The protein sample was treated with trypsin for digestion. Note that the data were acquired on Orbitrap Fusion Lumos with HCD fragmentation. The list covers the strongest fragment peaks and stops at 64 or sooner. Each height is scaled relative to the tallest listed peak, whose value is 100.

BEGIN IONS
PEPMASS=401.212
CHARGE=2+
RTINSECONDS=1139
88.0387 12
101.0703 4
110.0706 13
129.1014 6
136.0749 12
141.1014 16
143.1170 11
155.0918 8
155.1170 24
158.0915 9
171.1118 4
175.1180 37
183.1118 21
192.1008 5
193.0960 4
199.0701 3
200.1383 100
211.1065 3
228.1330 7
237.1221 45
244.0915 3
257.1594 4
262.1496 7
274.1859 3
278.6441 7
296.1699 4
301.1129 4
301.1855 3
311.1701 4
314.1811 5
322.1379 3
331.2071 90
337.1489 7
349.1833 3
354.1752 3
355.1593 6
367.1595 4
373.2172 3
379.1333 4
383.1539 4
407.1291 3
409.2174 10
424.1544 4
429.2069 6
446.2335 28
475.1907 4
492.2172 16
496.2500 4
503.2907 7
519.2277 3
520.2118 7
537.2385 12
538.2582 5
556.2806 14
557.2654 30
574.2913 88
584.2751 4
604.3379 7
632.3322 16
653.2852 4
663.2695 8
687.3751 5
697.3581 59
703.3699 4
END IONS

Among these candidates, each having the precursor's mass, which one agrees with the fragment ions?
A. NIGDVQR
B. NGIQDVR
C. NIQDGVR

Choice C, NIQDGVR. In terms of matched b and y ions, the counts are 4 for A, 3 for B and 7 for C.

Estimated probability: 99%
Fragment matches:
y1	175.1180
y2	274.1859
y3	331.2071
y4	446.2335
y5	574.2913
y6	687.3751
b2	228.1330
y1-NH3	158.0915
y2-NH3	257.1594
y3-NH3	314.1811
y4-NH3	429.2069
y5-H2O	556.2806
y5-NH3	557.2654
y5-H2O 2+	278.6441
b2-NH3	211.1065
a2	200.1383
QD internal	244.0915
QDG internal	301.1129
Imm-D	88.0387
Imm-Q	101.0703